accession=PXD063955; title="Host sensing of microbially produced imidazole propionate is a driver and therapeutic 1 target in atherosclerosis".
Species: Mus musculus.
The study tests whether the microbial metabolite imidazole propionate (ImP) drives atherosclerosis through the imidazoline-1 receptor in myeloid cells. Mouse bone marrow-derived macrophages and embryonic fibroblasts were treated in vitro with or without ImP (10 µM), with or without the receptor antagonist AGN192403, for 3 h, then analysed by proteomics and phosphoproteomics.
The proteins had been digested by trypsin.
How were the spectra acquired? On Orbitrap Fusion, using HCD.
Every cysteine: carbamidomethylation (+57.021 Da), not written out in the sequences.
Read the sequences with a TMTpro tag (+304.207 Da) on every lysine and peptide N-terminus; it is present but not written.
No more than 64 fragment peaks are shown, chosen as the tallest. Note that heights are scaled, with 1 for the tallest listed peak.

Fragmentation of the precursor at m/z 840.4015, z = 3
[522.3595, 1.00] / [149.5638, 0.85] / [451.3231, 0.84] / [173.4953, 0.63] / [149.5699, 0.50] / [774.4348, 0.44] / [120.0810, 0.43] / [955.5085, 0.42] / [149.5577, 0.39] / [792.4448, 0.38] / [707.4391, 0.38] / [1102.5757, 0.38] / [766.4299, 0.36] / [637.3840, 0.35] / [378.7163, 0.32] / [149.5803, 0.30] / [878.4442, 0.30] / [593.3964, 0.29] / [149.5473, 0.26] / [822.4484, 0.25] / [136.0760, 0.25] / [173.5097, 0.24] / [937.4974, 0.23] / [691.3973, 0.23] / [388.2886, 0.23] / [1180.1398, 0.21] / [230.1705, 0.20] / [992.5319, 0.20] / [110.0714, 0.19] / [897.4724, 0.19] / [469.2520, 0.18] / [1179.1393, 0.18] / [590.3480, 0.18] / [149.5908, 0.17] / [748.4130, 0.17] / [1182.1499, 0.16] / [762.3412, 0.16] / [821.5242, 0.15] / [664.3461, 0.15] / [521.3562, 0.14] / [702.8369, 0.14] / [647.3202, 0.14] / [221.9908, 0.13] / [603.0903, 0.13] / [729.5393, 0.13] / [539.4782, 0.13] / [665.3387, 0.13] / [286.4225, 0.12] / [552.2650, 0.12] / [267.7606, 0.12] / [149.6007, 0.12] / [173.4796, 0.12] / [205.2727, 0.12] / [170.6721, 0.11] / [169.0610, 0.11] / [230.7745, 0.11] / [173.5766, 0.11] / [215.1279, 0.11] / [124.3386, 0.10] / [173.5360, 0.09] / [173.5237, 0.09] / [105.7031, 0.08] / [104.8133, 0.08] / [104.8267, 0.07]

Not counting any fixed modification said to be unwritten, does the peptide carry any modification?
No, there is none to report.

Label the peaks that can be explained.
- 451.3231: y1 +K
- 522.3595: y2 +A
- 637.3840: y3 +D
- 766.4299: y4 +E
- 897.4724: y5 +M
- 590.3480: b3 +EGV
- 691.3973: b4 +T
- 792.4448: b5 +T
- 955.5085: b6 +Y
- 1102.5757: b7 +F
- 748.4130: y4-18
- 774.4348: b5-18
- 937.4974: b6-18
- 120.0810: immonium F
- 136.0760: immonium Y

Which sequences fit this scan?
1. EGVTTYFSGDCTMEDAK: 0.99

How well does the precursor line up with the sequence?
Calc. m/z 840.4024, error -1.0 ppm.

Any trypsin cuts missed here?
Missed sites: 0.

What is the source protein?
Dipeptidyl peptidase 3 (Dpp3, Q99KK7), residues 166 to 182; number of other genes with the same peptide: 1.

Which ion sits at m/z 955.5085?
The identity of the m/z 955.5085 peak is b6: the first 6 residues (EGVTTY), charge 1+.